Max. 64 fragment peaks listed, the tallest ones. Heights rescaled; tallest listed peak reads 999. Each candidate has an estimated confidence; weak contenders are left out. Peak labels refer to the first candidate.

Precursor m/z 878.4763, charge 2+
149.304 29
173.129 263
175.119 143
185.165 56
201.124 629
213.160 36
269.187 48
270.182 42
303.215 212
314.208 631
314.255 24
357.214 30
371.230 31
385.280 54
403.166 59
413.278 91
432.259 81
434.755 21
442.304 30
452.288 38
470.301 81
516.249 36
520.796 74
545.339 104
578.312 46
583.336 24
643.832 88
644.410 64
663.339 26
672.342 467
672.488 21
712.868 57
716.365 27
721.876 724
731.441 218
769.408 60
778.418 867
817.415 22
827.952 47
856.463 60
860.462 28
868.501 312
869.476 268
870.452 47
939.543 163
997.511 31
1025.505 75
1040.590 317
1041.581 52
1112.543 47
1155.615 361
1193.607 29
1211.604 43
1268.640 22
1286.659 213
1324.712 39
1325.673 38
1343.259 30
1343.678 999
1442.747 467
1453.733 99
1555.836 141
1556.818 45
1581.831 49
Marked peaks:
mz,ion
173.129,a2
175.119,y1
185.165,int(VI-28)
201.124,b2
213.160,int(VI)
270.182,int(IVG)
303.215,y2
314.208,b3
371.230,int(LEK)
385.280,a4
403.166,int(VGMD)
413.278,b4
432.259,y3
442.304,a5
452.288,b5-18
470.301,b5
520.796,y9^2
545.339,y4
578.312,y10^2
583.336,b6-18
643.832,y11^2
644.410,y5
663.339,y12-18^2
672.342,y12^2
712.868,y13-18^2
716.365,b7
721.876,y13^2
731.441,y6
769.408,y14-18^2
778.418,y14^2
817.415,b8
827.952,y15^2
868.501,y7
869.476,prec-18^2
870.452,b9-18
939.543,y8
997.511,a10
1025.505,b10
1040.590,y9
1112.543,b11
1155.615,y10
1193.607,b12-18
1211.604,b12
1268.640,y11-18
1286.659,y11
1324.712,b13
1325.673,y12-18
1343.678,y12
1442.747,y13
1453.733,b14
1555.836,y14
1581.831,b15
Proposed peptides:
1) TVIVGMDTAHSVLEKR (prob. 0.99)
PTMs: none
Formula: C75H130N22O24S
Calculated mass: 1754.9349 Da
Error: +1.8 ppm
Share of listed intensity explained: 96%
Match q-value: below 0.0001
Stretches of unproven order: none

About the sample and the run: Organisms in this study: Nitratidesulfovibrio vulgaris str. Hildenborough and Methanococcus maripaludis S2. The sample: treatment: monoculture; material: whole cells; medium: CCMA medium, anaerobic, 37 °C; time: stationary phase. The proteins were cleaved with trypsin. Spectra from Orbitrap Exploris 480, fragmentation method HCD.